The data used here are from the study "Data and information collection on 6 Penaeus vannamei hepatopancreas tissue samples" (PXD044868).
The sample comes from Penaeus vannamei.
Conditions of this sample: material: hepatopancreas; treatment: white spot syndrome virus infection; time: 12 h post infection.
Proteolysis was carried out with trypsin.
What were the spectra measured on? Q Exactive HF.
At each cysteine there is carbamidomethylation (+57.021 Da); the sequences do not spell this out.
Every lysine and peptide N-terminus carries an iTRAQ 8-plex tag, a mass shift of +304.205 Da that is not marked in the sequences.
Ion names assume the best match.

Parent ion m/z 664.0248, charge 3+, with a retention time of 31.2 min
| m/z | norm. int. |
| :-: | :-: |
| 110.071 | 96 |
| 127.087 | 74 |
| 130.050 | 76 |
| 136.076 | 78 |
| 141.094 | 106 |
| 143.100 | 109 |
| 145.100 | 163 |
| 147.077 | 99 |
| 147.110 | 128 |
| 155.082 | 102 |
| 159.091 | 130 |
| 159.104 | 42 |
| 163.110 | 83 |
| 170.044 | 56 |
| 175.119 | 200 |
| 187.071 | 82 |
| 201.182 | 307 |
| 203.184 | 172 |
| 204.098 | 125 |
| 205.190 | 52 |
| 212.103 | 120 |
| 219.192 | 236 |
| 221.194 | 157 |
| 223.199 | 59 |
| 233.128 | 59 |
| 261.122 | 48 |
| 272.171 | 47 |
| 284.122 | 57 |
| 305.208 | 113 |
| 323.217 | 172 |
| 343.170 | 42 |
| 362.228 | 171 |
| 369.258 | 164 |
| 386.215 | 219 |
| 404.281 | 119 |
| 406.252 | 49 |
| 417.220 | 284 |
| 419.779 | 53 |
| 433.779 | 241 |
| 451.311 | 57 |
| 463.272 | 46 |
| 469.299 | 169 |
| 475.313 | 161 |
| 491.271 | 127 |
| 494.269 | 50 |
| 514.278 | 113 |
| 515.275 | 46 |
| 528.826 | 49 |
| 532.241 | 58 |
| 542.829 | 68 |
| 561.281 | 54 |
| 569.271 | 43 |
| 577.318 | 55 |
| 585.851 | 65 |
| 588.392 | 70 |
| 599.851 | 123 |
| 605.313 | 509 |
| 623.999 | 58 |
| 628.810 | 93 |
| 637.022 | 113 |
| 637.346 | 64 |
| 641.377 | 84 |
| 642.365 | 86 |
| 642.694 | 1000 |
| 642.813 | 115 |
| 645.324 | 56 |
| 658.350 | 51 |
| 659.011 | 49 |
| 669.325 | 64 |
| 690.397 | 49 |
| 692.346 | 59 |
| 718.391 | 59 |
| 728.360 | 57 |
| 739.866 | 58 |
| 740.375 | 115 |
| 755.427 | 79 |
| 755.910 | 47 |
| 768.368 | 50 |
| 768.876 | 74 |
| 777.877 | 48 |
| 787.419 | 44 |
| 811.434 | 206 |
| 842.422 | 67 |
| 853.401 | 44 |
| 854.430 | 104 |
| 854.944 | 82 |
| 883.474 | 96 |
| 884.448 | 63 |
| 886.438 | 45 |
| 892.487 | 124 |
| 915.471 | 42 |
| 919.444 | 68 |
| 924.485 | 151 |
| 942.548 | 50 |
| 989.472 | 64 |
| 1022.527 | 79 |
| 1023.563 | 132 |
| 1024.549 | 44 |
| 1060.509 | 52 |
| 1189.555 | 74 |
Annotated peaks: 417.220 y3; 433.779 b2^2; 175.119 y1; 469.299 b3^2; 369.258 b1^2; 599.851 b5^2; 305.208 whole tag; 1189.555 y10-64; 542.829 b4^2; 989.472 y8-64; 532.241 y4; 728.360 y6-64; 645.324 y5; 1060.509 y9-64; 658.350 p-17^3; 787.419 b8^2
Assignment: KEAFNM[Oxidation]IDQNR [high, 90%]
Mods: oxidation on M6; Formula: C71[13C]14H140N24[15N]2O26S; Monoisotopic mass: 1989.0563 Da; Mass error: -1.9 ppm; Backbone bonds with an ion: 9 of 10; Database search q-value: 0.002; Protein: Putative myosin regulatory light chain 2 smooth muscle (C7M84_016912, A0A423SLL0); Protein's organism: Penaeus vannamei; Precursor neutral mass: 1989.053 Da; Termini: one end was not made by the enzyme